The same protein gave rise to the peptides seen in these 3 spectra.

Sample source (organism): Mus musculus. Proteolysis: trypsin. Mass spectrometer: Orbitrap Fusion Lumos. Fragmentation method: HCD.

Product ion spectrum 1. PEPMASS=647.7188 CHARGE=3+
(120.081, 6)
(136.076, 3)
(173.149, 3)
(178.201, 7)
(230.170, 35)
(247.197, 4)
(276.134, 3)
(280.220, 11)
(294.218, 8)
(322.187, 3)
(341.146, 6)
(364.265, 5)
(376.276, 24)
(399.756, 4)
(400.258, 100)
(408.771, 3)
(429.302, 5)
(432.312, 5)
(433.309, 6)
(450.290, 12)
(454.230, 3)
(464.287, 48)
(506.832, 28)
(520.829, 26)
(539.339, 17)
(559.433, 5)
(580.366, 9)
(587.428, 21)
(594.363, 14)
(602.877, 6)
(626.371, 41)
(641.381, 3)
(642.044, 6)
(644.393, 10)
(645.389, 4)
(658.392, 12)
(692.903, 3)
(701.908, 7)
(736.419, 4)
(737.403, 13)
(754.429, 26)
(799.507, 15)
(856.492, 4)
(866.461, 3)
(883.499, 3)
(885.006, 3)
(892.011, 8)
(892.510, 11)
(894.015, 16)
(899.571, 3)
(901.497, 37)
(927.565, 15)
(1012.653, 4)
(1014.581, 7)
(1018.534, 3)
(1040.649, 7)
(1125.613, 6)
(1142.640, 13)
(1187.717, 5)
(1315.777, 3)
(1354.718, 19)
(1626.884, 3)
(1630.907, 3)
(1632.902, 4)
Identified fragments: imm(F) (120.08) | imm(Y) (136.08) | whole tag (230.17) | internal-FQ (276.13) | b(1)++ (294.22) | internal-PDQ (341.15) | y(1) (376.28) | b(3)++ (400.26) | internal-PDQI (454.23) | b(4)++ (464.29) | b(5)++ (520.83) | y(2) (539.34) | a(1) (559.43) | b(1) (587.43) | b(6)++ (594.36) | y(3) (626.37) | parent-NH3+++ (642.04) | b(7)++ (658.39) | b(8)-H2O++ (692.90) | b(8)++ (701.91) | y(4)-H2O (736.42) | y(4)-NH3 (737.40) | y(4) (754.43) | b(3) (799.51) | a(4) (899.57) | y(5) (901.50) | b(4) (927.57) | a(5) (1012.65) | y(6) (1014.58) | b(5) (1040.65) | y(7)-NH3 (1125.61) | y(7) (1142.64) | b(6) (1187.72) | b(7) (1315.78) | y(9) (1354.72)
Best candidate: (+229.16)-K(+229.16)PDQIFQSYK(+229.16) - almost certain, 99%

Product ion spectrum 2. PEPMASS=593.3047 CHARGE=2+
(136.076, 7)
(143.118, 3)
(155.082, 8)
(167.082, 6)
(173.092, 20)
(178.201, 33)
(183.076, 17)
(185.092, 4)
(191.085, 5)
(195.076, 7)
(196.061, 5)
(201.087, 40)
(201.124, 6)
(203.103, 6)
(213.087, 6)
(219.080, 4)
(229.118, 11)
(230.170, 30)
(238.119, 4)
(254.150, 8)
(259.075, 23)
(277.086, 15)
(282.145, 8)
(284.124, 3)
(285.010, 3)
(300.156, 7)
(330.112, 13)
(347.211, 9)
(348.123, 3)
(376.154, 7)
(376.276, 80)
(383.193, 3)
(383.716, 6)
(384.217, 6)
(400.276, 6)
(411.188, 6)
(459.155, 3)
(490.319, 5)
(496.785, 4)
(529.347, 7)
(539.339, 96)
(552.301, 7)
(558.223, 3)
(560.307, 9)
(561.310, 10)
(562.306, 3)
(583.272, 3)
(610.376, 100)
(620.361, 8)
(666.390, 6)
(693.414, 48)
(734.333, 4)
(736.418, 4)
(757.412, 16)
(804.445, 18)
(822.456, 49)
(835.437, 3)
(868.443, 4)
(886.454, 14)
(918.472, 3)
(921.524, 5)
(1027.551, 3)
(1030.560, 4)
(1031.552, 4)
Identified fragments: imm(Y) (136.08) | a(2) (173.09) | b(2)-H2O (183.08) | internal-M(+15.99)A-CO (191.09) | b(2) (201.09) | internal-VE-CO (201.12) | internal-M(+15.99)A (219.08) | internal-VE (229.12) | whole tag (230.17) | internal-EM(+15.99)-H2O (259.08) | internal-EM(+15.99) (277.09) | b(3)-H2O (282.15) | b(3) (300.16) | internal-EM(+15.99)A-H2O (330.11) | internal-EM(+15.99)A (348.12) | internal-VEM(+15.99) (376.15) | y(1) (376.28) | b(4)-H2O (411.19) | y(2) (539.34) | b(5)-H2O (558.22) | parent-CH4SO++ (561.31) | b(6)-CH4SO (583.27) | y(3) (610.38) | y(4)-CH4SO (693.41) | y(4) (757.41) | y(5)-CH4SO (822.46) | y(5)-H2O (868.44) | y(5) (886.45) | y(6)-CH4SO (921.52)
Best candidate: EAVEM(+15.99)AYK(+229.16) - almost certain, 99%

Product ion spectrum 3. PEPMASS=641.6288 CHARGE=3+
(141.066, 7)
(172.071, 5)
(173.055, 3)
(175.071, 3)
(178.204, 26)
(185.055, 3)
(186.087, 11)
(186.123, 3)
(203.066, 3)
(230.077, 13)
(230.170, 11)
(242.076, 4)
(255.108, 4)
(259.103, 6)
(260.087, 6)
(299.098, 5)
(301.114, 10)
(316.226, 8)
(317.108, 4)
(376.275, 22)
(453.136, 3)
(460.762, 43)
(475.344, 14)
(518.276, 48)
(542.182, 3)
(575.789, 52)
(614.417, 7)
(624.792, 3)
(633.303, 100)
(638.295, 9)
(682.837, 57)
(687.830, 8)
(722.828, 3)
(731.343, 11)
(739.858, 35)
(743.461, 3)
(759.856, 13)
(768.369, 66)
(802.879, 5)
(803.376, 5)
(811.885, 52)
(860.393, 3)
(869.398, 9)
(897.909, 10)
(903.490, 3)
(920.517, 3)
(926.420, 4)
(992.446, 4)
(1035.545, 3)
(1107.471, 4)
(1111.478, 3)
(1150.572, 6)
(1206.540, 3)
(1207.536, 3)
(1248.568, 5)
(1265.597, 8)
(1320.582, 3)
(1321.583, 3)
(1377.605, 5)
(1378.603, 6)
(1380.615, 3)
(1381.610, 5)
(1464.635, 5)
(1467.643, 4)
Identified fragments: internal-GN (172.07) | internal-GD (173.06) | internal-DS-CO (175.07) | internal-DS-H2O (185.06) | b(3) (186.09) | internal-DS (203.07) | internal-GGD (230.08) | whole tag (230.17) | internal-GDS-H2O (242.08) | internal-SGN (259.10) | internal-GDS (260.09) | b(4) (301.11) | y(3)++ (316.23) | internal-GGDS (317.11) | y(1) (376.28) | y(5)++ (460.76) | y(2) (475.34) | y(6)++ (518.28) | b(7)-NH3 (542.18) | y(7)++ (575.79) | y(3)-NH3 (614.42) | y(8)-NH3++ (624.79) | y(8)++ (633.30) | y(9)++ (682.84) | y(10)-NH3++ (731.34) | y(10)++ (739.86) | y(4)-NH3 (743.46) | y(11)-NH3++ (759.86) | y(11)++ (768.37) | y(12)-H2O++ (802.88) | y(12)-NH3++ (803.38) | y(12)++ (811.89) | y(13)-H2O++ (860.39) | y(13)++ (869.40) | y(14)++ (897.91) | y(5)-NH3 (903.49) | y(5) (920.52) | y(15)++ (926.42) | y(6) (1035.55) | y(7) (1150.57) | y(8)-NH3 (1248.57) | y(8) (1265.60)
Best candidate: AGGDSGNVDDDC(+57.02)ERVK(+229.16) - almost certain, 99%

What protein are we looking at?
Ubiquitin carboxyl-terminal hydrolase 47 (Usp47, Q8BY87).

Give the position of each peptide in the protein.
EAVEMAYK (636-643), KPDQIFQSYK (701-710), AGGDSGNVDDDCERVK (845-860).

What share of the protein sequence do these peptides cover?
The coverage comes to 34 of 1376 residues, or 2%.